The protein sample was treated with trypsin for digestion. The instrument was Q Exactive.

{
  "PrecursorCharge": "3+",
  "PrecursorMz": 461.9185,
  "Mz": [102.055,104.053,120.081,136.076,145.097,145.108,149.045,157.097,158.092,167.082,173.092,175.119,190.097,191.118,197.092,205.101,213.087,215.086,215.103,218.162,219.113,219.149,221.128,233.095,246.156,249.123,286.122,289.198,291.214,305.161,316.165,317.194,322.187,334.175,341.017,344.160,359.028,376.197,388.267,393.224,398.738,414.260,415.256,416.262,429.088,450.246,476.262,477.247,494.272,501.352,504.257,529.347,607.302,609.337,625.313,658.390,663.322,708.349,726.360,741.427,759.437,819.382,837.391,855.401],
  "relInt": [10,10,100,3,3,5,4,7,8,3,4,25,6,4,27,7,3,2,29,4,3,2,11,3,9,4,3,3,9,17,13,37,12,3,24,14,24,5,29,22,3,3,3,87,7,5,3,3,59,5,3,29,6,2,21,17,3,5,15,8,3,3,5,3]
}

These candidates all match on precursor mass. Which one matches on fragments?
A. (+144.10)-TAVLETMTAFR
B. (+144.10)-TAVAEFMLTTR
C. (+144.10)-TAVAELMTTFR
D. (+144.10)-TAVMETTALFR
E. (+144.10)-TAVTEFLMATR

A
Number of matched b and y ions: 13 for A, 4 for B, 5 for C, 5 for D and 4 for E.

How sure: secure, 99%
Fragment annotation:
- y1 +R, 175.119
- y2 +F, 322.187
- y3 +A, 393.224
- y4 +T, 494.272
- y5 +M, 625.313
- y6 +T, 726.360
- y7 +E, 855.401
- b1 +(+144.10)-T, 246.156
- b2 +A, 317.194
- b3 +V, 416.262
- b4 +L, 529.347
- b5 +E, 658.390
- b6 +T, 759.437
- y1-NH3, 158.092
- y2-NH3, 305.161
- y3-NH3, 376.197
- y4-H2O, 476.262
- y4-NH3, 477.247
- y5-H2O, 607.302
- y6-H2O, 708.349
- y7-H2O, 837.391
- b6-H2O, 741.427
- a1, 218.162
- a2, 289.198
- a3, 388.267
- a4, 501.352
- internal TA-CO, 145.097
- internal TA, 173.092
- internal AF-CO, 191.118
- internal TM-CO, 205.101
- internal TM-H2O, 215.086
- internal AF, 219.113
- internal TM, 233.095
- imm E, 102.055
- imm M, 104.053
- imm F, 120.081
- cleaved tag, 145.108